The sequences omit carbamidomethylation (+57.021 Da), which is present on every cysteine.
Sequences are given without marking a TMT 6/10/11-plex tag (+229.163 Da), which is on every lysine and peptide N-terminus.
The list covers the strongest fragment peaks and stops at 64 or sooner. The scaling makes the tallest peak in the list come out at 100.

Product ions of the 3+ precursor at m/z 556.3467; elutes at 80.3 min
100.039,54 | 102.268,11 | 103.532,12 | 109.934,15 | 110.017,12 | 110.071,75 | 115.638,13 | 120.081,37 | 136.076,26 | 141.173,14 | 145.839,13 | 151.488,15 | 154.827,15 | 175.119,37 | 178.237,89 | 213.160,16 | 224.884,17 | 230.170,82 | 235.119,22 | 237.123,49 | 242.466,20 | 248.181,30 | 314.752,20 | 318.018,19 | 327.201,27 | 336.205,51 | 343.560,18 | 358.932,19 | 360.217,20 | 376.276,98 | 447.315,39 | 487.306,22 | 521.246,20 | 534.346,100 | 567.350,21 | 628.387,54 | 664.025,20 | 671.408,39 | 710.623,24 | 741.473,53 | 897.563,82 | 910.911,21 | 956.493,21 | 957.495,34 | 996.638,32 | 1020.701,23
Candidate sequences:
- DGLLIVGVHSAK, probability 0.99
Elemental formula: C70[13C]8H133N17[15N]2O20 | Monoisotopic mass: 1666.0183 Da | Precursor error: -0.0 ppm | Explained intensity: 51% | Bonds covered: 7 of 11 | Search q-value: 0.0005 | Measured neutral mass: 1666.018 Da
Annotated peaks:
110.071,imm H
213.160,int. IV
230.170,intact tag
327.201,y4-H2O^2
336.205,y4^2
376.276,y1
447.315,y2
487.306,a3
534.346,y3
567.350,b9^2
628.387,b4
671.408,y4
741.473,b5
897.563,b7
996.638,b8

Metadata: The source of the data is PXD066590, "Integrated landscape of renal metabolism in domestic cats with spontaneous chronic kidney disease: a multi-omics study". Sample species: Felis catus. Experimental condition: material: kidney medulla. Protease used: trypsin. Which instrument? Orbitrap Fusion Lumos.